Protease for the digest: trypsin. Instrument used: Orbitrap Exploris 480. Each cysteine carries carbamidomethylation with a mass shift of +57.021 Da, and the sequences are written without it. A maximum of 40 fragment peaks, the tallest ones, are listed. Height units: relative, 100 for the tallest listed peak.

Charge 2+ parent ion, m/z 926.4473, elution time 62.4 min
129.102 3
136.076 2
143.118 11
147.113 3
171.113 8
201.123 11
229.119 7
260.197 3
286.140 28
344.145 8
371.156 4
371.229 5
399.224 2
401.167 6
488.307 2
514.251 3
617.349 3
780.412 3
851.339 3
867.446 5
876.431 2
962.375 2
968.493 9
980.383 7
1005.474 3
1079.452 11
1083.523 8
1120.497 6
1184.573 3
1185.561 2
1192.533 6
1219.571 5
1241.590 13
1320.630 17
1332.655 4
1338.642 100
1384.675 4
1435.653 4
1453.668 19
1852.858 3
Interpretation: GIDIDPGTDTSYEEVLK - 0.99
Modifications: none
Calculated monoisotopic mass: 1850.8786 Da
Mass error: +0.8 ppm
Share of listed intensity explained: 82%
Bonds covered: 14 of 16
Measured neutral mass: 1850.880 Da
Order not shown by the fragments: G1-I2, E14-V15
Assignments: {"147.113": "y1", "260.197": "y2", "488.307": "y4", "617.349": "y5", "780.412": "y6", "867.446": "y7", "968.493": "y8", "1083.523": "y9", "1184.573": "y10", "1241.590": "y11", "1338.642": "y12", "1453.668": "y13", "171.113": "b2", "286.140": "b3", "399.224": "b4", "514.251": "b5", "129.102": "y1-18", "1320.630": "y12-18", "1435.653": "y13-18", "143.118": "a2", "371.229": "a4", "201.123": "int. ID-28", "229.119": "int. ID", "344.145": "int. DID", "371.156": "int. DPGT", "136.076": "Y immonium"}